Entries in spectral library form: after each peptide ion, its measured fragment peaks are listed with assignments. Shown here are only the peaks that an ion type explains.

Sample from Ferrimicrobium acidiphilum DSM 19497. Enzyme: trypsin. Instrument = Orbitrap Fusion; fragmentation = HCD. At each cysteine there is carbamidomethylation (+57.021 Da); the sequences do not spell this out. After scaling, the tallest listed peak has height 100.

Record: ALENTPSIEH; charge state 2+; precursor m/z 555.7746
peak(156.077, 12) [y1] peak(157.134, 89) [a2] peak(185.128, 63) [b2] peak(285.120, 17) [y2] peak(582.292, 100) [y5]
peak(683.335, 21) [y6] peak(779.366, 13) [y7-H2O] peak(797.379, 56) [y7] peak(908.414, 28) [y8-H2O] peak(926.421, 67) [y8]
Match confidence: secure

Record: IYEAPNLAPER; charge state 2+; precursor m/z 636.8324
peak(136.075, 12) [Imm-Y] peak(228.134, 2) [internal NL] peak(249.160, 34) [a2] peak(277.155, 27) [b2] peak(293.112, 5) [internal YE]
peak(364.150, 10) [internal YEA] peak(398.719, 14) [y7 2+] peak(401.216, 13) [y3] peak(406.197, 24) [b3] peak(434.238, 4) [y8 2+]
peak(472.253, 13) [y4] peak(477.234, 9) [b4] peak(585.338, 5) [y5] peak(699.383, 4) [y6] peak(796.433, 100) [y7]
peak(867.469, 35) [y8] peak(996.513, 63) [y9] peak(1159.578, 13) [y10]
Match confidence: secure

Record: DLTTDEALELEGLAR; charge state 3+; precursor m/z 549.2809
peak(201.124, 64) [a2] peak(203.104, 12) [internal TT] peak(215.137, 12) [internal LT] peak(229.118, 24) [b2] peak(243.133, 19) [internal LE]
peak(246.155, 14) [y2] peak(416.263, 100) [y4] peak(545.306, 95) [y5] peak(658.391, 74) [y6] peak(718.330, 12) [a7]
peak(728.308, 18) [b7-H2O] peak(746.323, 26) [b7] peak(787.435, 70) [y7] peak(859.406, 14) [b8] peak(900.513, 37) [y8]
peak(971.544, 13) [y9] peak(988.446, 17) [b9]
Match confidence: secure